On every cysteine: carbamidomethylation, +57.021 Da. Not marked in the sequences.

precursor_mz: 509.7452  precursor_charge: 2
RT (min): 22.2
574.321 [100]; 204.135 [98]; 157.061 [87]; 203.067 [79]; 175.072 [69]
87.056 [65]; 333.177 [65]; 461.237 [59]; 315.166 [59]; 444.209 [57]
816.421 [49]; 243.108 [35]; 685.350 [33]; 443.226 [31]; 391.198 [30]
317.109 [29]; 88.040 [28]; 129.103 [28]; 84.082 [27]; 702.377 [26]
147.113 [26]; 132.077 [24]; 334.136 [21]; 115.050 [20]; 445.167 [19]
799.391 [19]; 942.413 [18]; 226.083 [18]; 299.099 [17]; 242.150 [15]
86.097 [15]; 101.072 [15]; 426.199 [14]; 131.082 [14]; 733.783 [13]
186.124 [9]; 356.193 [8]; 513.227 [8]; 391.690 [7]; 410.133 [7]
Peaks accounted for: 84.08 -> K-NH3 immonium, 86.10 -> L/I immonium, 87.06 -> N immonium, 88.04 -> D immonium, 101.07 -> Q immonium, 129.10 -> y1-H2O, 147.11 -> y1, 175.07 -> a2, 186.12 -> y2-H2O, 203.07 -> b2, 204.14 -> y2, 242.15 -> int. QL, 243.11 -> int. NQ, 299.10 -> b3-H2O, 315.17 -> y3-H2O, 317.11 -> b3, 333.18 -> y3, 356.19 -> int. NQL, 443.23 -> y4-H2O, 444.21 -> y4-NH3, 445.17 -> b4, 461.24 -> y4, 574.32 -> y5, 685.35 -> y6-NH3, 702.38 -> y6, 799.39 -> y7-NH3, 816.42 -> y7
Top candidate: SDNQLQEGK
Probability correct: 0.99
Alternative assignments: none found
Chemical formula: C40H67N13O18 | Theoretical neutral mass: 1017.4727 Da | Matched intensity: 79% | Bonds covered: 7 of 8 | Protein: Transgelin-2 (TAGLN2, P37802) | Position in protein: 163-171 | Stretches of unproven order: S1-D2

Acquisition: The analysed material came from Homo sapiens. Recorded for this sample: strain: HCA2-hTert; material: primary fibroblasts; genotype: wild type; treatment: heavy SILAC labeling (13C6 Arg, 13C6 Lys); time: 4 days of labeling; medium: SILAC MEM with 15% dialyzed FBS; setting: confluent quiescent culture; fraction: 1. Acquired with HCD fragmentation.